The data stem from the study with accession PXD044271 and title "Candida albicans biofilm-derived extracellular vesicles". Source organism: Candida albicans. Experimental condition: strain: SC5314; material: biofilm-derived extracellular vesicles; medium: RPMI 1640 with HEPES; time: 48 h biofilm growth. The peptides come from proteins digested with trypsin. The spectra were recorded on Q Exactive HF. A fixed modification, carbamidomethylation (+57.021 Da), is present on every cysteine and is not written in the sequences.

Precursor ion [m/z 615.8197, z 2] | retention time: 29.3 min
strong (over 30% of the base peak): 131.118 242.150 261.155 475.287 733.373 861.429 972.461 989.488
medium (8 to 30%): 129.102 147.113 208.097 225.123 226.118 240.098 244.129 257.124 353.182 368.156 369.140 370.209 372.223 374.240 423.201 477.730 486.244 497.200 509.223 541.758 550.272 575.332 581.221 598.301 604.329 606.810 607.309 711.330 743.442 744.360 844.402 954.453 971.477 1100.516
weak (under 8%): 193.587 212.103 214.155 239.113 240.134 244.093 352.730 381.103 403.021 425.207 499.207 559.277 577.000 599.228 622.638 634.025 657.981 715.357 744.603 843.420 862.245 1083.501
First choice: LQQQEETINK - firm
PTMs: none | Chemical formula: C51H87N15O20 | Calculated mass: 1229.6252 Da | Precursor error: -0.3 ppm | Share of listed intensity explained: 66% | Bond coverage: 9 of 9 | Protein: ATPase inhibitor, mitochondrial (CAALFM_C104360CA, A0A1D8PD97) | Location: 62-71
Labelled peaks:
989.488: y8
242.150: b2
972.461: y8-NH3
261.155: y2
861.429: y7
733.373: y6
475.287: y4
129.102: y1-H2O
550.272: y9-H2O^2
486.244: y8-H2O^2
225.123: b2-NH3
971.477: y8-H2O
604.329: y5
1100.516: y9-NH3
257.124: int QQ
147.113: y1
607.309: prec-NH3^2
844.402: y7-NH3
244.129: y2-NH3
606.810: prec-H2O^2
374.240: y3
370.209: b3
353.182: b3-NH3
843.420: y7-H2O
559.277: y9^2
214.155: a2
715.357: y6-H2O